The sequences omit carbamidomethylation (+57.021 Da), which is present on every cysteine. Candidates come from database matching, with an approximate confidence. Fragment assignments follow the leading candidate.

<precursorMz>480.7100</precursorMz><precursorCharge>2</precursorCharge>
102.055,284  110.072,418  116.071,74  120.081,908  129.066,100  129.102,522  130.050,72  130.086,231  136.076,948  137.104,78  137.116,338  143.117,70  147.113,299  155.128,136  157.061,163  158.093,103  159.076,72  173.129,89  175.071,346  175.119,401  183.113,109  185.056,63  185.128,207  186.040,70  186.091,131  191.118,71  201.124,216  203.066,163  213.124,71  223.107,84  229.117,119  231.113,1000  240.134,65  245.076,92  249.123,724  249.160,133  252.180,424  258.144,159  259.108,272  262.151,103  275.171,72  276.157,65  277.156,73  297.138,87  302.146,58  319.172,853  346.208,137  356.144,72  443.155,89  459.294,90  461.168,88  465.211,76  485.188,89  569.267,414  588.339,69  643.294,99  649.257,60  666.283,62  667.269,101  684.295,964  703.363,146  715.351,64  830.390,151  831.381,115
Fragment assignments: {"a1": 102.055, "Imm-F": 120.081, "Imm-Y": 136.076, "y1-NH3": 158.093, "int N(+0.98)S-CO": 175.071, "y1": 175.119, "int N(+0.98)S-H2O": 185.056, "int N(+0.98)S": 203.066, "a2": 249.123, "b2-H2O": 259.108, "y2": 262.151, "y3-NH3": 302.146, "y3": 319.172, "b4-H2O": 461.168, "y4-NH3": 465.211, "y5": 569.267, "y6-H2O": 666.283, "y6-NH3": 667.269, "y6": 684.295}
ID: EFN(+0.98)SYGSR (0.90)
Elemental formula: C41H57N11O16; Theoretical neutral mass: 959.3985 Da; Error: +7.3 ppm; Backbone bonds with an ion: 5 of 7; Protein match: Cytoplasmic aconitate hydratase (ACO1, P21399); Protein's organism: Homo sapiens

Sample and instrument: Material from Homo sapiens was analysed. Sample conditions: material: prostate tissue, formalin-fixed paraffin-embedded; method: Super-SILAC spike-in standard, SAX fractionation, Q Exactive; extract: whole cell protein extract, FASP digest. Proteins were digested with trypsin. Fragmentation by HCD.